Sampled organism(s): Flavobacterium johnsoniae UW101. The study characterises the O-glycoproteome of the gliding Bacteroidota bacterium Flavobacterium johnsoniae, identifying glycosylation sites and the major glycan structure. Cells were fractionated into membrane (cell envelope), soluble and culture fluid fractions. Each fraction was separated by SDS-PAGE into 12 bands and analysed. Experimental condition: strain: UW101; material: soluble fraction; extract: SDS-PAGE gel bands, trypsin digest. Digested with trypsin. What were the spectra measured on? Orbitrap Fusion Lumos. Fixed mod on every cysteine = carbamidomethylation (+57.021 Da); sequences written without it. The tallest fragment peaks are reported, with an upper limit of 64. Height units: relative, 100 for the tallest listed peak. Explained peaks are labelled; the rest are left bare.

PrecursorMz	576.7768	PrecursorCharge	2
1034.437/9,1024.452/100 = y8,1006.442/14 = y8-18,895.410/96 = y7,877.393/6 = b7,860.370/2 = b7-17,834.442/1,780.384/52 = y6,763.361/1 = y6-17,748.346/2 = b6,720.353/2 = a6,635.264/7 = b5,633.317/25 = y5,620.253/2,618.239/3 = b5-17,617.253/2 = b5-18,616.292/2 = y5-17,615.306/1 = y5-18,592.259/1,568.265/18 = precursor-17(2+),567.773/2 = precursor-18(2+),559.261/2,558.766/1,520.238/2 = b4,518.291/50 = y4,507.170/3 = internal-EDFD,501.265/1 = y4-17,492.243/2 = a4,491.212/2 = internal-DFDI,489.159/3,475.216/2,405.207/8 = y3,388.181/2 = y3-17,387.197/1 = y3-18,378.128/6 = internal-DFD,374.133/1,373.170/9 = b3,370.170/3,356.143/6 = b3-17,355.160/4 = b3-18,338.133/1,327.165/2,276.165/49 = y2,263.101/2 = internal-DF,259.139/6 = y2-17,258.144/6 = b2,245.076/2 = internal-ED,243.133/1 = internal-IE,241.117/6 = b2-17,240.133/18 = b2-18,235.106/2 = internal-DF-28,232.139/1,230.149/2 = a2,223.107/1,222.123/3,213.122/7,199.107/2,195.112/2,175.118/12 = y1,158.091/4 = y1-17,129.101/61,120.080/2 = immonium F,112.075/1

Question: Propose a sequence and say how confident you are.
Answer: KEDFDIETR, probability 0.99

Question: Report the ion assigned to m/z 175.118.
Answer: Ion: y1. m/z: 175.118. Corresponds to the last residue (R), charge 1+.

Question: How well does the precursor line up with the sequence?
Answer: -5.9 ppm, based on a calculated m/z of 576.7802.

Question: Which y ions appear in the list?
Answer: y1, y2, y3, y4, y5, y6, y7 and y8.

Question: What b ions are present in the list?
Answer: b2, b3, b4, b5, b6 and b7.